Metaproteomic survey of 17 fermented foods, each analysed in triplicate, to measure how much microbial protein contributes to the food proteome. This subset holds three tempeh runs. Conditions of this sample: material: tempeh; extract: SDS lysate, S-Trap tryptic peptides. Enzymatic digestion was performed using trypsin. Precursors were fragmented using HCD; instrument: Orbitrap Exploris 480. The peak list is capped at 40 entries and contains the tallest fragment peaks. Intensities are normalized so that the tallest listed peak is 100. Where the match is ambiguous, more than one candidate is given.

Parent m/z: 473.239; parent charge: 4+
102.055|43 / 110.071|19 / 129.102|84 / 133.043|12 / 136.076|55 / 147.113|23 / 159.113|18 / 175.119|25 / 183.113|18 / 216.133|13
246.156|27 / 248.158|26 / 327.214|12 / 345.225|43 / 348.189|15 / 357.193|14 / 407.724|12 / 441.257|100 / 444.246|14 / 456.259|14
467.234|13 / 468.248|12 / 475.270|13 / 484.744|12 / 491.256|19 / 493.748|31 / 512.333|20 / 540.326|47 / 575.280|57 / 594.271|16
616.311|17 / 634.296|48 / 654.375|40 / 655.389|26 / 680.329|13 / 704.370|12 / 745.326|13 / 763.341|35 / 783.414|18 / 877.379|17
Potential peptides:
1) SKLDSQ[Ammonia-loss]VYGDHTSQITK, 70%
Precursor neutral mass: 1888.927 Da
Peak annotations: 110.071 [imm(H)], 129.102 [y1-H2O], 136.076 [imm(Y)], 147.113 [y1], 216.133 [b2], 248.158 [y2], 407.724 [y7²⁺], 444.246 [b4], 484.744 [y9-H2O²⁺], 493.748 [y9²⁺], 575.280 [y10²⁺], 680.329 [y12²⁺]